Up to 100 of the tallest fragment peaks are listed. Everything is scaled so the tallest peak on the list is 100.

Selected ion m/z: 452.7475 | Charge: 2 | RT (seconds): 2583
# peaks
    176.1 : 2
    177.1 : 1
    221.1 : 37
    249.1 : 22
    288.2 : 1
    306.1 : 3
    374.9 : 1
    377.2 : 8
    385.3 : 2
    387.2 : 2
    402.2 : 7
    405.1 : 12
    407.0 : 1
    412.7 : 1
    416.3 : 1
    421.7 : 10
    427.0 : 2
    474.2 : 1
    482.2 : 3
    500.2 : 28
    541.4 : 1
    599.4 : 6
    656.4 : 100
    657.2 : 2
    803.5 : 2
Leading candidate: TFGVS[+27.9949]PLR
Confidence in the match: probable, 85%
Also possible: none
Modifications: formylation on S5
Formula: C41H65N11O12
Calculated mass: 903.4814 Da
Explained intensity: 86%
Backbone bonds with an ion: 4 of 7
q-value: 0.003
Order taken from the database: S5-R8
Peak identities: 221.1 -> a2 | 249.1 -> b2 | 306.1 -> b3 | 377.2 -> a4 | 387.2 -> b4-H2O | 402.2 -> y7 2+ | 405.1 -> b4 | 482.2 -> y4-H2O | 500.2 -> y4 | 656.4 -> y6

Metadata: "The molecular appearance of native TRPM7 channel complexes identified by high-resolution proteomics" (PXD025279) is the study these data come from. Protease: trypsin. Spectra from LTQ Orbitrap Elite. Fragment tolerance: 0.5 m/z.